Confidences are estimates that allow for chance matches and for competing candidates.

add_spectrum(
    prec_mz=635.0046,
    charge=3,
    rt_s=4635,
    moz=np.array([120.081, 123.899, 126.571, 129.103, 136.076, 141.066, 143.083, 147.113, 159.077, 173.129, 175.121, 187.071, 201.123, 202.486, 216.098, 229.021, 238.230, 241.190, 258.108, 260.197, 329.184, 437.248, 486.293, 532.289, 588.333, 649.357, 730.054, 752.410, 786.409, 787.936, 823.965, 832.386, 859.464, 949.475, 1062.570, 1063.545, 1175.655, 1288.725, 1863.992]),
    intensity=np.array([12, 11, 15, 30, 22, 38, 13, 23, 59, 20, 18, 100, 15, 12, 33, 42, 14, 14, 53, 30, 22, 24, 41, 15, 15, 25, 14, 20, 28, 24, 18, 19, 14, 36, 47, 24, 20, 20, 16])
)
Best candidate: GEAAASQLILYHYPELK (99%)
Modified residues: none
Molecular formula: C88H135N21O26
Mass error: +1.7 ppm
Bonds covered: 13 of 16
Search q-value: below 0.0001
Protein match: ATP synthase mitochondrial F1 complex assembly factor 1 (ATPAF1, Q5TC12)
Protein positions: 231-247
Organism: Homo sapiens
Measured neutral mass: 1901.992 Da
Order not shown by the fragments: G1-E2, S6-Q7, P14-E15
What each peak is: 129.103: y1-H2O, 136.076: Y immonium, 143.083: int. AA, 147.113: y1, 159.077: a2, 187.071: b2, 216.098: int. SQ, 258.108: b3, 260.197: y2, 329.184: int. SQL, 486.293: y4, 588.333: y9++, 649.357: y5, 752.410: y12++, 786.409: y6, 787.936: y13++, 949.475: y7, 1062.570: y8, 1175.655: y9, 1288.725: y10

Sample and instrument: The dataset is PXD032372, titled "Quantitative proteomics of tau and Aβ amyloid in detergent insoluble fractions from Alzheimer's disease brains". Sampled organism(s): Homo sapiens. Sample conditions: material: frontal cortex; clinical group: Alzheimer's disease. The proteins had been digested by trypsin. The peptide ions were fragmented by HCD; the mass spectrometer was Orbitrap Eclipse.